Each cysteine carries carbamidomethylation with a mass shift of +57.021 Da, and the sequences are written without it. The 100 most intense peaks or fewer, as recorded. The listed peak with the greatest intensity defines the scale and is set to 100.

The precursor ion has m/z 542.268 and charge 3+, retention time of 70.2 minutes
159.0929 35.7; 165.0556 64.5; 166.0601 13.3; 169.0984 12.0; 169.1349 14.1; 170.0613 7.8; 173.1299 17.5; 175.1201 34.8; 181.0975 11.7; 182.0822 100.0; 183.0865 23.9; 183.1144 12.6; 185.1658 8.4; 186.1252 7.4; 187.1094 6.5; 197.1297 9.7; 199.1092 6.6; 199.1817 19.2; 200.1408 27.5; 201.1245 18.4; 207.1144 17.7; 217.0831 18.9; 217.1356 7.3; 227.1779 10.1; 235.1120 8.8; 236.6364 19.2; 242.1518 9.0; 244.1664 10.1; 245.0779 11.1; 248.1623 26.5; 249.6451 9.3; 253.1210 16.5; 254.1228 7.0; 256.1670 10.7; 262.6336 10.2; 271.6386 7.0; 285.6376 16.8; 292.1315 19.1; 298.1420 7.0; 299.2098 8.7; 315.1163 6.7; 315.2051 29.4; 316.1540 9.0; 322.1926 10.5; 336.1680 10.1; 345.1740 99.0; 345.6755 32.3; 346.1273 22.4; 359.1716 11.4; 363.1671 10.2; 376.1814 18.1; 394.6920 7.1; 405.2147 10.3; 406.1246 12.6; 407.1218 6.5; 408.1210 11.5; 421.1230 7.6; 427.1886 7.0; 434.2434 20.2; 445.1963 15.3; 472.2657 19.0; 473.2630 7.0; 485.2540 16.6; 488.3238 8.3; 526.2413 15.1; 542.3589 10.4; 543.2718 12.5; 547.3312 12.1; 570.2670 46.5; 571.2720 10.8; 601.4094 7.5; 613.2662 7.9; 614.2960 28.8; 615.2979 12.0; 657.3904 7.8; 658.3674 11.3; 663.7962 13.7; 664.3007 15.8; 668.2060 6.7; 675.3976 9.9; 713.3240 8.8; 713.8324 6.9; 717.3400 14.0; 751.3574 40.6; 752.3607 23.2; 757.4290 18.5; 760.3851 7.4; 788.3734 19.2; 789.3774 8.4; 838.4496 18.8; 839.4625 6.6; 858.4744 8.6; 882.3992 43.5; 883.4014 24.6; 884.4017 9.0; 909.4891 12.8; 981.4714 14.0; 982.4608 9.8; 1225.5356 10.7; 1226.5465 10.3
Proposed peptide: AKVTDEVMHEYFR (confidence 0.99)
Formula: C72H109N19O22S
Calculated mass: 1623.7715 Da
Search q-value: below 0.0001
Assignments:
| m/z | ion |
|---|---|
| 175.1201 | y1 |
| 183.1144 | b2-NH3 |
| 200.1408 | b2 |
| 298.1420 | internal-VTD-H2O |
| 299.2098 | b3 |
| 316.1540 | internal-VTD |
| 322.1926 | y2 |
| 346.1273 | internal-TDE |
| 376.1814 | y5²⁺ |
| 445.1963 | internal-VTDE |
| 485.2540 | y3 |
| 613.2662 | y9²⁺ |
| 614.2960 | y4 |
| 615.2979 | y4 M+1 |
| 663.7962 | y10²⁺ |
| 664.3007 | y10²⁺ M+1 |
| 713.3240 | y11²⁺ |
| 717.3400 | b12-NH3²⁺ |
| 751.3574 | y5 |
| 752.3607 | y5 M+1 |
| 882.3992 | y6 |
| 883.4014 | y6 M+1 |
| 884.4017 | y6 M+2 |
| 981.4714 | y7 |
| 1225.5356 | y9 |
| 1226.5465 | y9 M+1 |

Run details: The sample was prepared from Bombyx mori. The sample: material: whole animal; time: egg, freshly laid (white); stage: egg. Digestion enzyme: trypsin. The mass spectrometer used was Orbitrap Exploris 480, with HCD as the fragmentation method.